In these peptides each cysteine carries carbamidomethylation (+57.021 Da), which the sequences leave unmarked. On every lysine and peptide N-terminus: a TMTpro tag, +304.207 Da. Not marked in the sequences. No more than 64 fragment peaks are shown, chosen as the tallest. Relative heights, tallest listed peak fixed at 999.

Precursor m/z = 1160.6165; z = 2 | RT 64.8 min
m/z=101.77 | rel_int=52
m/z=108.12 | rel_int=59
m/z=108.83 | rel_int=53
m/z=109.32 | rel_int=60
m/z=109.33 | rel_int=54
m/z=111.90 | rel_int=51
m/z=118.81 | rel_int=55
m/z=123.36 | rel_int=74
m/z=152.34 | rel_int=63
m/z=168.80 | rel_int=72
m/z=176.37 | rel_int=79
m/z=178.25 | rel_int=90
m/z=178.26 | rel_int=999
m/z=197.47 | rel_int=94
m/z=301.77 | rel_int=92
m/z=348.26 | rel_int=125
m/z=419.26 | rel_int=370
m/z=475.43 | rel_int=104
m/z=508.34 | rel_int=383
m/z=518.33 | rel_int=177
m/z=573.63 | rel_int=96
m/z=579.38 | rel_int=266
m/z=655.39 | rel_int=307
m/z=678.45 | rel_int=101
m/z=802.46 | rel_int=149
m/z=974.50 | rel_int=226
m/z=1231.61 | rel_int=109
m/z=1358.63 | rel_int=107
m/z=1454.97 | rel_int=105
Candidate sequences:
1. NVHFGDAADYTFVAGK (confidence 0.99)
Modifications: only the fixed ones; Formula: C94[13C]14H160N22[15N]4O30; Calculated monoisotopic mass: 2319.2145 Da; Mass error: +1.7 ppm; Species: Mus musculus; Measured neutral mass: 2319.218 Da
Peak assignments: {"419.26": "b1", "508.34": "y2", "518.33": "b2", "579.38": "y3", "655.39": "b3", "678.45": "y4", "802.46": "b4", "974.50": "b6", "1231.61": "b9"}

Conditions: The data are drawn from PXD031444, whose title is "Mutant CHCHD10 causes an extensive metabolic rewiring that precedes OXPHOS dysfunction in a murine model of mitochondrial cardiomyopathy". Sample: Mus musculus. The sample: material: heart. Proteins were digested with trypsin. Spectra were acquired by HCD fragmentation; the instrument was Orbitrap Fusion Lumos.